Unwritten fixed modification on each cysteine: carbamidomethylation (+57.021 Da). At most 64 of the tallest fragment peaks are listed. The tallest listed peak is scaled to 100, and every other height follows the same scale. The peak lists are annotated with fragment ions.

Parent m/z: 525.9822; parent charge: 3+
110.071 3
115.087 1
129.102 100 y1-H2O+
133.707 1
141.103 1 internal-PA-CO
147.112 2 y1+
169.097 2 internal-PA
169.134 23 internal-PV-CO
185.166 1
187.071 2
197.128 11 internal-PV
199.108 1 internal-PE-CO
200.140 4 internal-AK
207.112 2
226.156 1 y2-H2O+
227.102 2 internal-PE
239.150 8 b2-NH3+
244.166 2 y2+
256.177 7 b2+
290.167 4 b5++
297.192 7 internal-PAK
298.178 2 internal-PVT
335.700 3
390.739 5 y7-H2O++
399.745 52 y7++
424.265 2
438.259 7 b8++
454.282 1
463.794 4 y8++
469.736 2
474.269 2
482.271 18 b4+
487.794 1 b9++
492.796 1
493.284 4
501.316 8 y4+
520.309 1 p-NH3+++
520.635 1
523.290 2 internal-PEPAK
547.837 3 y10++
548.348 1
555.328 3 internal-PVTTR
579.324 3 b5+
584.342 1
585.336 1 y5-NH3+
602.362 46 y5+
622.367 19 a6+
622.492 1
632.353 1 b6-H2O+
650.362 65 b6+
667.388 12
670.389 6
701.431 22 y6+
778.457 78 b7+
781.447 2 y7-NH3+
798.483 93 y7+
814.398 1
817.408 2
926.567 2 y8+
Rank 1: VRPEPAKPVTTRPK (99%)
PTMs: none | Explained intensity: 92% | Backbone bonds with an ion: 10 of 13 | Cleavage: one end was not made by the enzyme | Residues the ladder does not order: V1-R2, P3-E4, T11-R12

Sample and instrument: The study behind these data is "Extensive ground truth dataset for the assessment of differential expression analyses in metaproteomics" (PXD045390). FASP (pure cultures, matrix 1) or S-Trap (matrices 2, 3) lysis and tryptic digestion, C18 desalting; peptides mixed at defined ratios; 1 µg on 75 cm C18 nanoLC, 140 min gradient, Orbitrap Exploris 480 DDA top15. The sample was digested using trypsin. Fragmentation: HCD; instrument: Orbitrap Exploris 480.